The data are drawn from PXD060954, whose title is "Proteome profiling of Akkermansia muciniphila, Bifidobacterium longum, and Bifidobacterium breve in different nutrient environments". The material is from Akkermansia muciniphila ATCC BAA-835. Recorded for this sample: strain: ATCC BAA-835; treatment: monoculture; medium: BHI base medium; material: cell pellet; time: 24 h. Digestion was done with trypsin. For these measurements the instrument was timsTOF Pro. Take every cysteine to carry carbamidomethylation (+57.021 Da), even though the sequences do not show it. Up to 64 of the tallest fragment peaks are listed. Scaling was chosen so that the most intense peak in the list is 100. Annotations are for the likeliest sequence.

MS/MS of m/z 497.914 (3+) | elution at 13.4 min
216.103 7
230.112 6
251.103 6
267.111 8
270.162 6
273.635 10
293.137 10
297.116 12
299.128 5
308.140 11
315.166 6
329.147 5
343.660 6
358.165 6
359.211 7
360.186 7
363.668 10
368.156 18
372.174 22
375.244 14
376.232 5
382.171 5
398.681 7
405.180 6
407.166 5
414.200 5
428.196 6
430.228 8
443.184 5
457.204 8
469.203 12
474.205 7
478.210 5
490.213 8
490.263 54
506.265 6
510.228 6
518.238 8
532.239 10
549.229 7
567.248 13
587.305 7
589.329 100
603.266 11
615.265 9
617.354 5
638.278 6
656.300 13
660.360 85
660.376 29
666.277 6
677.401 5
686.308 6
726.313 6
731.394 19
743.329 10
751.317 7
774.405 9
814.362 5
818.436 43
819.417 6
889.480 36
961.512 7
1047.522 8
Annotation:
490.263: y4
589.329: y5
660.360: y6
731.394: y7
818.436: y8
889.480: y9
532.239: b7
603.266: b8
656.300: b9-H2O
743.329: b10-H2O
814.362: b11-H2O
230.112: SAA internal
ID: GASSAASAASAAVDTVR
Reliability: probable, 90%
Modifications: none
Elemental formula: C59H102N20O25
Theoretical neutral mass: 1490.7325 Da
Intensity explained: 48%
Cleavages seen: 7 of 16
Protein match: Malate dehydrogenase (mdh, B2UKY5)
Residues: 235-251
Organism: Akkermansia muciniphila
Observed mass: 1490.720 Da
Order not fixed by the main ion series: G1-S7, D14-R17